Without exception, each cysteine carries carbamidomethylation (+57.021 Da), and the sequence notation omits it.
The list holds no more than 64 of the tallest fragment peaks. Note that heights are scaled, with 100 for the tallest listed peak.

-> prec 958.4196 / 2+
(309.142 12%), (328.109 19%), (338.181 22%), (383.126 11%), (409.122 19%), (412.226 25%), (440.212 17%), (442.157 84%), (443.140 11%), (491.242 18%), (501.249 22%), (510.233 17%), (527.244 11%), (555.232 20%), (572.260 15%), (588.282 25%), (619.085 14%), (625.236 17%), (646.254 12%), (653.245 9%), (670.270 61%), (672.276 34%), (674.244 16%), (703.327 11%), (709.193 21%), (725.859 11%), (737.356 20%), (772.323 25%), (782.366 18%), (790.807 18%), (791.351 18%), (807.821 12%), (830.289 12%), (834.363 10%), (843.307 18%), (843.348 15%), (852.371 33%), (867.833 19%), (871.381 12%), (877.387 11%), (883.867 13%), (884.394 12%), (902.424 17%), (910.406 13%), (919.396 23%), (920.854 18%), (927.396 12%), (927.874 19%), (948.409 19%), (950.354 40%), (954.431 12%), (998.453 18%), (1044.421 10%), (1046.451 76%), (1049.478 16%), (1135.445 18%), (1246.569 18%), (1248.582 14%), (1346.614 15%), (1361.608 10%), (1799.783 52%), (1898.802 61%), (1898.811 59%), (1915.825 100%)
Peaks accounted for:
338.18 y2
501.25 y3
588.28 y4
1046.45 y8
1246.57 y10
1361.61 y11
852.37 y14++
328.11 b3
442.16 b4
555.23 b5
670.27 b6
998.45 b9
653.25 b6-NH3
527.24 a5
1915.83 prec
440.21 internal-PDNL
Peptide call: DPDNLDTVQSENSYYR, 99%
Modified residues: none | Calculated mass: 1914.8232 Da | Precursor error: +0.8 ppm | Intensity explained: 37% | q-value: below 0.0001 | From protein: Uncharacterized protein C9.08c (SPAC9.08c, Q9UT20) | Residues: 190-205 | Neutral mass: 1914.825 Da | Order not fixed by the main ion series: D1-P2, T7-V8, S10-N12, Y15-R16

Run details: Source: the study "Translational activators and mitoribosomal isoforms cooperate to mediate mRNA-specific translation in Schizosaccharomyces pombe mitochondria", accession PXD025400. Species of origin: Schizosaccharomyces pombe 927. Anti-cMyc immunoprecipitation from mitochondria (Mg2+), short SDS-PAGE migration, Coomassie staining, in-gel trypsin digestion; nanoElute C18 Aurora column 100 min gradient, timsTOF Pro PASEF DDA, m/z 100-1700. Sample details: material: mitochondria; extract: anti-cMyc immunoprecipitate. The proteins had been digested by trypsin. The spectra were recorded on timsTOF Pro.